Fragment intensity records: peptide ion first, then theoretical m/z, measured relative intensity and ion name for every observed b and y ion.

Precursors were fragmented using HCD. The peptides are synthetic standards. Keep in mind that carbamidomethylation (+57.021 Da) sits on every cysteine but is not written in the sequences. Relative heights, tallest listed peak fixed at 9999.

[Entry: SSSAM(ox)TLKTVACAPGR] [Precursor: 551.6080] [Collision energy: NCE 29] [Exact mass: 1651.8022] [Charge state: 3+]
# ProductMz  I  annotation
165.100  500  y3++
175.071  2700  b2+
175.119  700  y1+
200.619  200  y4++
232.140  200  y2+
280.634  1100  y5++
316.153  900  y6++
329.193  4399  y3+
333.140  200  b4+
400.230  3200  y4+
411.705  200  b8++
462.229  700  b9++
480.176  200  b5+
480.258  1700  y9++
536.800  800  y10++
547.282  300  b11++
560.261  6098  y5+
581.224  200  b6+
587.324  2800  y11++
631.298  9999  y6+
660.842  4799  y12++
694.308  700  b7+
696.360  3999  y13++
730.366  1800  y7+
739.876  9501  y14++
783.392  1800  y15++
822.403  300  b8+
831.414  2500  y8+
923.450  1300  b9+
959.509  1000  y9+
1072.593  300  y10+
1093.556  200  b11+
//

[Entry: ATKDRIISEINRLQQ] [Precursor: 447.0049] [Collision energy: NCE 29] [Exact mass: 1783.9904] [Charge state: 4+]
# ProductMz  I  annotation
147.076  6098  y1+
173.092  2500  b2+
275.135  300  y2+
286.661  1000  b5++
343.203  1400  b6++
399.745  2500  b7++
416.214  300  b4+
443.261  2800  b8++
457.269  900  y11+++
466.600  9999  b12+++
504.295  2800  b13+++
507.783  6899  b9++
544.320  1100  y4+
546.981  5898  b14+++
564.325  600  b10++
572.315  500  b5+
621.346  200  b11++
658.363  2700  y5+
685.399  1500  b6+
699.397  1999  b12++
755.939  1500  b13++
798.483  1200  b7+
819.968  200  b14++
885.515  200  b8+
1014.558  800  b9+
//

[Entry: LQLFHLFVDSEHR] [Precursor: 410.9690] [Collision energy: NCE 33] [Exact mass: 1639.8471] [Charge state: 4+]
# ProductMz  I  annotation
156.593  1700  y2++
175.119  5800  y1+
221.114  200  y3++
242.150  2600  b2+
264.630  3000  y4++
312.178  9999  y2+
320.184  200  b5++
322.143  1400  y5++
355.234  500  b3+
371.678  700  y6++
380.525  1400  y9+++
429.547  300  y10+++
441.220  1999  y3+
445.212  700  y7++
467.242  100  y11+++
501.754  400  y8++
528.253  7699  y4+
570.283  1000  y9++
639.361  600  b5+
643.279  9701  y5+
643.817  200  y10++
742.348  3401  y6+
889.416  2700  y7+
1002.500  1100  y8+
//

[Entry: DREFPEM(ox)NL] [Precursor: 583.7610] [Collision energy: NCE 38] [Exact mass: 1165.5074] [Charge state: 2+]
# ProductMz  I  annotation
132.102  800  y1+
246.145  900  y2+
272.135  1000  b2+
323.153  700  b5++
401.178  3100  b3+
548.246  9999  b4+
645.299  500  b5+
774.342  8798  b6+
921.377  1100  b7+
//

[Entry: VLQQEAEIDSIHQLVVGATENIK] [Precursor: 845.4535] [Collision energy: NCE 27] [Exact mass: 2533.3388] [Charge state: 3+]
# ProductMz  I  annotation
147.113  674  y1+
213.160  5620  b2+
260.197  449  y2+
341.218  5283  b3+
374.240  899  y3+
416.232  449  y8++
469.277  1798  b4+
503.282  337  y4+
598.320  2247  b5+
604.330  1124  y5+
654.867  2135  y12++
669.357  899  b6+
675.367  899  y6+
711.409  337  y13++
732.389  5844  y7+
746.376  1011  b13++
754.925  2023  y14++
798.399  674  b7+
802.918  1011  b14++
812.439  5170  y15++
831.457  5283  y8+
852.452  562  b15++
868.981  4270  y16++
901.986  337  b16++
911.483  562  b8+
930.525  3147  y9+
933.502  4494  y17++
969.021  9999  y18++
1016.539  225  b19++
1033.542  6967  y19++
1043.609  1910  y10+
1081.060  337  b20++
1097.571  7978  y20++
1161.600  3259  y21++
1171.668  1573  y11+
1218.142  337  y22++
1308.727  1349  y12+
1363.685  337  b12+
1508.843  225  y14+
1623.870  225  y15+
//

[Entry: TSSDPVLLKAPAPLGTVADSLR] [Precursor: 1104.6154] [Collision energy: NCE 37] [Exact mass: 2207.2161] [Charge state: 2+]
# ProductMz  I  annotation
175.119  1500  y1+
189.087  800  b2+
375.235  4399  y3+
391.146  1500  b4+
488.199  1000  b5+
490.262  300  y4+
587.267  1899  b6+
700.351  1899  b7+
761.415  300  y7+
813.435  900  b8+
818.437  700  y8+
1012.567  1100  b10+
1028.573  1899  y10+
1099.611  600  y11+
1180.657  200  b12+
1196.663  9999  y12+
1267.700  5898  y13+
1395.795  3401  y14+
1508.880  1800  y15+
1621.964  1000  y16+
//

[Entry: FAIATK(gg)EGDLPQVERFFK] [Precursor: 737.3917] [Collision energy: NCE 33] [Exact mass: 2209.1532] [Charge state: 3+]
# ProductMz  I  annotation
147.113  1200  y1+
219.113  8598  b2+
294.181  700  y2+
299.179  200  y4++
332.197  2300  b3+
403.234  700  b4+
413.235  300  y6++
441.250  400  y3+
477.264  300  y7++
504.282  300  b5+
525.790  5600  y8++
582.332  2099  y9++
597.351  1600  y4+
629.327  300  b11++
668.356  1400  y11++
693.357  200  b12++
726.393  2500  y5+
732.878  2500  y12++
825.462  3200  y6+
853.947  2900  y13++
904.471  5400  y14++
939.989  7900  y15++
953.520  2099  y7+
996.531  2400  y16++
1032.050  800  y17++
1032.531  1200  b17++
1047.510  500  b9+
1050.573  9999  y8+
1160.595  300  b10+
1163.657  2400  y9+
1278.684  400  y10+
1335.706  2600  y11+
1464.748  1899  y12+
//

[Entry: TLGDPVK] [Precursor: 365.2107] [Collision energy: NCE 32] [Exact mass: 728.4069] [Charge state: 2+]
# ProductMz  I  annotation
147.113  2800  y1+
215.139  1200  b2+
246.181  1000  y2+
272.160  100  b3+
314.687  100  y6++
343.234  9999  y3+
387.187  200  b4+
458.261  300  y4+
515.282  5097  y5+
628.366  1400  y6+
//

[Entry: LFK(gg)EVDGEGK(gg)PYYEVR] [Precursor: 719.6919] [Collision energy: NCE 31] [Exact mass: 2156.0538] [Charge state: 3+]
# ProductMz  I  annotation
175.119  400  y1+
261.160  400  b2+
274.187  600  y2+
403.230  400  y3+
413.708  1999  y6++
503.298  700  b3+
534.777  400  y7++
563.288  200  y8++
566.293  1000  y4+
632.340  300  b4+
729.357  1000  y5+
731.409  300  b5+
826.409  9999  y6+
846.436  400  b6+
903.457  200  b7+
948.958  800  y14++
1022.492  300  y15++
1032.500  300  b8+
1089.521  300  b9+
1125.569  500  y8+
1311.633  300  y10+
1331.659  300  b10+
1426.660  200  y11+
//

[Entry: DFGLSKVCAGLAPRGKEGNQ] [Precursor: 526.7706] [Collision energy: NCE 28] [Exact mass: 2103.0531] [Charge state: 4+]
# ProductMz  I  annotation
147.076  800  y1+
263.103  700  b2+
320.124  500  b3+
528.947  400  y15+++
557.958  2300  y16+++
563.802  300  y11++
595.653  900  y17+++
596.314  400  b17+++
599.320  400  y12++
610.311  200  b12++
614.660  9999  y18+++
615.321  4099  b18+++
679.336  800  y13++
728.870  900  y14++
836.433  200  y16++
//

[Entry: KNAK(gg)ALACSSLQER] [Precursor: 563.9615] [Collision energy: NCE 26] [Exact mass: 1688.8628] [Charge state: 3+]
# ProductMz  I  annotation
175.119  500  y1+
243.145  200  b2+
273.156  200  y4++
278.664  200  b4++
304.162  700  y2+
314.182  1100  b3+
316.672  200  y5++
360.188  500  y6++
370.724  2099  b6++
406.243  2800  b7++
432.220  2500  y3+
440.203  3401  y7++
475.722  1000  y8++
486.258  2300  b8++
529.774  800  b9++
532.264  400  y9++
545.304  3000  y4+
556.320  800  b4+
573.290  500  b10++
627.357  2300  b5+
629.832  200  b11++
632.336  5297  y5+
688.851  500  y11++
693.862  300  b12++
719.368  9999  y6+
724.370  400  y12++
740.441  2800  b6+
781.391  700  y13++
811.478  3501  b7+
879.399  8100  y7+
950.436  4599  y8+
971.509  500  b8+
1058.541  200  b9+
1063.520  400  y9+
1134.557  400  y10+
1145.573  200  b10+
//

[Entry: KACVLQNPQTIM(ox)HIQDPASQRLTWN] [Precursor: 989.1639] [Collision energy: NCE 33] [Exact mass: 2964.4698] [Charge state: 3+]
# ProductMz  I  annotation
133.061  300  y1+
200.139  800  b2+
319.140  300  y2+
360.170  1500  b3+
407.716  100  b7++
456.242  200  b8++
459.238  1600  b4+
520.271  100  b9++
536.780  200  y9++
570.795  1100  b10++
572.323  1800  b5+
627.337  200  b11++
689.373  500  y5+
700.381  1600  b6+
700.855  300  b12++
769.384  1200  b13++
783.395  1100  y13++
814.424  2099  b7+
817.432  500  y6+
825.926  700  b14++
856.912  400  y14++
889.956  300  b15++
904.464  700  y7+
947.469  1000  b16++
963.978  200  y16++
975.501  300  y8+
1039.535  400  b9+
1072.553  9999  y9+
1076.534  1200  y18++
1133.555  400  y19++
1140.583  300  b10+
1187.580  1200  y10+
1253.667  500  b11+
1254.127  200  y21++
1315.639  1899  y11+
1400.703  300  b12+
1428.723  600  y12+
//

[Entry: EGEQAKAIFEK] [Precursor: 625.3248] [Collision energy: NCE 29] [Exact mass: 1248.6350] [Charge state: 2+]
# ProductMz  I  annotation
147.113  9999  y1+
187.071  700  b2+
276.155  4599  y2+
423.224  4299  y3+
467.771  1300  y8++
515.210  2199  b5+
536.308  900  y4+
560.803  6601  y10++
607.345  4199  y5+
714.342  900  b7+
735.440  3200  y6+
806.477  4299  y7+
827.426  2400  b8+
934.536  1000  y8+
974.494  1100  b9+
1103.537  1200  b10+
//